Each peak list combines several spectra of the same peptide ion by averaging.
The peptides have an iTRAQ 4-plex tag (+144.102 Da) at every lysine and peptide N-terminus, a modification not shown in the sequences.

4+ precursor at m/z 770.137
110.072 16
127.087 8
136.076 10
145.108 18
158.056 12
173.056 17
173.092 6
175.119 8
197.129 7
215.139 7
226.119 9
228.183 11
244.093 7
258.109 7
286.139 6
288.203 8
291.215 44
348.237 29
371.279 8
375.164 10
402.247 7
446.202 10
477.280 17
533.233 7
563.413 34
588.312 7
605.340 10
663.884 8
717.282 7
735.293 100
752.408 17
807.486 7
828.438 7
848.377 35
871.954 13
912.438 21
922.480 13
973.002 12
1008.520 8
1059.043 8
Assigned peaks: 291.22 -> y(1); 563.41 -> y(2); 807.49 -> y(4); 828.44 -> y(10)^2+; 871.95 -> y(11)^2+; 973.00 -> y(13)^2+; 1008.52 -> y(14)^2+; 1059.04 -> y(15)^2+; 375.16 -> b(2); 446.20 -> b(3); 533.23 -> b(4); 735.29 -> b(6); 848.38 -> b(7); 717.28 -> b(6)-H2O; 173.09 -> internal TA; 197.13 -> internal LT-H2O; 215.14 -> internal LT; 145.11 -> cleaved tag
Proposed sequence: DDASSDILTATTSTNDMKDEDKK
Reliability: very strong
Elemental formula: C115[13C]12H213N31[15N]4O50S
Calculated mass: 3076.5205 Da
Bonds covered: 13 of 22
Order taken from the database: D1-D2, S5-D6, T14-D19, E20-D21

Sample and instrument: The sample originates from Plasmodium falciparum. Fragmentation technique: HCD.